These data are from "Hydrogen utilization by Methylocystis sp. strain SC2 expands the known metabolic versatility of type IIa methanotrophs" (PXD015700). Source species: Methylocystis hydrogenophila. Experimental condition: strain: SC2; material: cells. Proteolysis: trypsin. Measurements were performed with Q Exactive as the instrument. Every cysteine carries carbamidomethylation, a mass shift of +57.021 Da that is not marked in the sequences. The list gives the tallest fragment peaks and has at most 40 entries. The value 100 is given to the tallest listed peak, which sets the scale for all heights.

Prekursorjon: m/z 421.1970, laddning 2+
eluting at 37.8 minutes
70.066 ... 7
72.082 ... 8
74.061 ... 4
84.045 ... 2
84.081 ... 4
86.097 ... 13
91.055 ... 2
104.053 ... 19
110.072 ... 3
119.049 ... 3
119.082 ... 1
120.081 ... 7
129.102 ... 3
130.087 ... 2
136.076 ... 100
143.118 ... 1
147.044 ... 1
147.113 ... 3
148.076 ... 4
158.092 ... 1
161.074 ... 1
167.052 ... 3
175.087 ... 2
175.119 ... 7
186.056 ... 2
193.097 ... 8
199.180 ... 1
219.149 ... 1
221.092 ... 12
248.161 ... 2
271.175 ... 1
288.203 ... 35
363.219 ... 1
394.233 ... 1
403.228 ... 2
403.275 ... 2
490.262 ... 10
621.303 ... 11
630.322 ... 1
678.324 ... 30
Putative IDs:
1) YGMSDLR (99%)
Chemical formula: C35H56N10O12S; Theoretical neutral mass: 840.3800 Da; Mass error: -0.6 ppm; Backbone bonds with an ion: 6 of 6; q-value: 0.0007
Assigned peaks: 86.097 imm L/I, 104.053 imm M, 136.076 imm Y, 158.092 y1-NH3, 175.119 y1, 193.097 a2, 221.092 b2, 271.175 y2-NH3, 288.203 y2, 403.228 y3, 490.262 y4, 621.303 y5, 678.324 y6